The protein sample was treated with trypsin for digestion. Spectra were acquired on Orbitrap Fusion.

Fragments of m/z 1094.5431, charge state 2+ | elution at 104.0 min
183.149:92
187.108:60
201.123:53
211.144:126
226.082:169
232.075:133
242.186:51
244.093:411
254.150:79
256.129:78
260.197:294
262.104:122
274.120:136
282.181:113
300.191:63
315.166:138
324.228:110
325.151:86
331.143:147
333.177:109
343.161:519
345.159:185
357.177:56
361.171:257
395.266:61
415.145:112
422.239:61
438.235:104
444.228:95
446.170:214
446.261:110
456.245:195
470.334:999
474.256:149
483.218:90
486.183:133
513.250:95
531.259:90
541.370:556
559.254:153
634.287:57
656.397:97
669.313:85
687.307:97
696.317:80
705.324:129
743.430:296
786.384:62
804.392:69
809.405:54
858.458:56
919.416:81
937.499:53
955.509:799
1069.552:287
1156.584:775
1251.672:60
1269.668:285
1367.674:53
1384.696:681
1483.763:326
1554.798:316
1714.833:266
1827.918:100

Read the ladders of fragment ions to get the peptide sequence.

Precursor m/z = 1094.5431, charge = 2+, neutral mass = 2187.072 Da.

Series: y; read from: C-terminus; start: water plus a proton (19.018):
y2 260.197: +241.179 = a gap that fits K + L/I (order open)
y4 470.334: +210.137 = a gap that fits L/I + P (order open)
y5 541.370: +71.036 = A
y6 656.397: +115.027 = D
y7 743.430: +87.033 = S
y8 858.458: +115.028 = D
y9 955.509: +97.051 = P
y10 1069.552: +114.043 = N
y11 1156.584: +87.032 = S
y12 1269.668: +113.084 = L/I
y13 1384.696: +115.028 = D
y14 1483.763: +99.067 = V
y15 1554.798: +71.035 = A
y16 1714.833: +160.035 = C(+57.02)
y17 1827.918: +113.085 = L/I
The gap from the last y ion to the whole peptide (MH+) is 360.16, which corresponds to residues not identified by this step

b-ion ladder, read starting at the N-terminus, from a single proton (1.007):
b 262.104: +261.097 = a gap that fits C(+57.02) + T, or F + N, or M(+15.99) + N (order open)
b 361.171: +99.067 = V
b 474.256: +113.085 = L/I
b 634.287: +160.031 = C(+57.02)
b 705.324: +71.037 = A
b 804.392: +99.068 = V
b 919.416: +115.024 = D

The steps fix [261.097 Da]VLC[Carbamidomethyl]AVDLSNPDSDA[210.137 Da][241.179 Da], where a mass stands for residues that they leave open. I and L are not distinguished.

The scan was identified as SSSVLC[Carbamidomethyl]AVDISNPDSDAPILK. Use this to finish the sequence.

SSS weighs 261.096, for the gap of 261.097.
PI weighs 210.137, for the gap of 210.137.
LK weighs 241.179, for the gap of 241.179.
Peptide mass: 2187.073 Da (calculated).

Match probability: 0.99
Peak assignments: 260.197 (y2), 470.334 (y4), 541.370 (y5), 656.397 (y6), 743.430 (y7), 858.458 (y8), 955.509 (y9), 1069.552 (y10), 1156.584 (y11), 1269.668 (y12), 1384.696 (y13), 1483.763 (y14), 1554.798 (y15), 1714.833 (y16), 1827.918 (y17), 262.104 (b3), 361.171 (b4), 474.256 (b5), 634.287 (b6), 705.324 (b7), 804.392 (b8), 919.416 (b9), 242.186 (y2-18), 937.499 (y9-18), 1367.674 (y13-17), 244.093 (b3-18), 343.161 (b4-18), 456.245 (b5-18), 687.307 (b7-18), 786.384 (b8-18), 333.177 (a4), 446.261 (a5), 183.149 (internal PI-28), 187.108 (internal SV), 201.123 (internal IS), 211.144 (internal PI), 232.075 (internal C[Carbamidomethyl]A), 274.120 (internal LC[Carbamidomethyl]), 282.181 (internal API), 300.191 (internal SVL), 315.166 (internal ISN), 324.228 (internal PIL), 331.143 (internal C[Carbamidomethyl]AV), 345.159 (internal LC[Carbamidomethyl]A), 395.266 (internal APIL), 415.145 (internal PDSD), 444.228 (internal VLC[Carbamidomethyl]A), 446.170 (internal C[Carbamidomethyl]AVD), 486.183 (internal PDSDA)